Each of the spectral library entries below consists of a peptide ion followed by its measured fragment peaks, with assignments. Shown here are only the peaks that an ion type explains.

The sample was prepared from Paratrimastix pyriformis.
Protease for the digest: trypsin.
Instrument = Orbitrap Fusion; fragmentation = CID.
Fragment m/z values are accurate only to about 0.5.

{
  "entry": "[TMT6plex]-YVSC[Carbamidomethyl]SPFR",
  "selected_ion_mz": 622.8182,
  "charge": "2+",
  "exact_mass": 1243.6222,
  "MZ": [305.15, 365.25, 393.32, 402.23, 419.33, 464.27, 488.21, 489.25, 492.37, 493.38, 506.30, 579.28, 613.91, 648.25, 666.26, 721.34, 735.43, 736.49, 739.37, 753.30, 798.45, 808.34, 826.45, 852.44, 1042.62, 1070.54, 1071.39],
  "ab": [5.4, 18.6, 51.6, 39.0, 15.6, 8.4, 3.6, 7.6, 35.9, 2.7, 11.1, 18.2, 56.2, 8.3, 8.6, 6.1, 11.5, 2.4, 24.9, 51.7, 12.8, 23.1, 100.0, 79.9, 10.5, 32.7, 6.1],
  "annotation": ["y2-NH3", "a1", "b1", "y3-NH3", "y3", "a2", "y4-H2O", "y4-NH3", "b2", "b2 13C", "y4", "b3", "precursor-H2O 2+", "y5-H2O", "y5", "b4-H2O", "y6-H2O", "y6-H2O 13C", "b4", "y6", "a5", "b5-H2O", "b5", "y7", "a7", "b7", "b7 13C"]
}
Confidence: firm